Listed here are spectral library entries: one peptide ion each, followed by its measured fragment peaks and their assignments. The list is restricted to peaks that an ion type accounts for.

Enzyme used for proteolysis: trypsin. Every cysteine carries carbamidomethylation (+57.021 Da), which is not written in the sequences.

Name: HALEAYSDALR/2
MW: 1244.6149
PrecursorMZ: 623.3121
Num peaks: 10
86.099 375 imm. L/I
136.078 500 imm. Y
181.107 375 a2
209.107 999 b2
304.180 500 b3-H2O
359.236 250 y3
795.395 377 y7
924.430 874 y8
1090.567 250 y10-H2O
1108.580 502 y10
Confidence in the match: 99%

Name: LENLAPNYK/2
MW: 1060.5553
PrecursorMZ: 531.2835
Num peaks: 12
129.101 356 y1-H2O
215.137 999 a2
243.138 680 b2
292.167 245 y2-H2O
310.176 870 y2
329.185 323 a3
357.178 306 b3
407.190 306 y3-NH3
521.262 619 y4
592.304 507 y5
819.430 123 y7
948.482 123 y8
Confidence in the match: 99%

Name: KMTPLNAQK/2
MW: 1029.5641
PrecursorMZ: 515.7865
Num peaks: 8
147.110 995 y1
260.144 746 b2
460.255 654 y4
685.359 564 b6
756.401 813 b7
867.432 497 b8-NH3
885.451 746 y8-NH3
902.488 999 y8
Confidence in the match: 99%

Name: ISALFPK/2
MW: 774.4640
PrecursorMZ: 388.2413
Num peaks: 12
130.088 101 y1-NH3
147.115 134 y1
159.076 151 internal SA
173.132 183 a2
227.142 86 y2-NH3
244.170 999 y2
272.159 287 b3
373.224 75 y3-H2O
391.230 202 y3
504.312 116 y4
575.349 224 y5
662.389 475 y6
Confidence in the match: 99%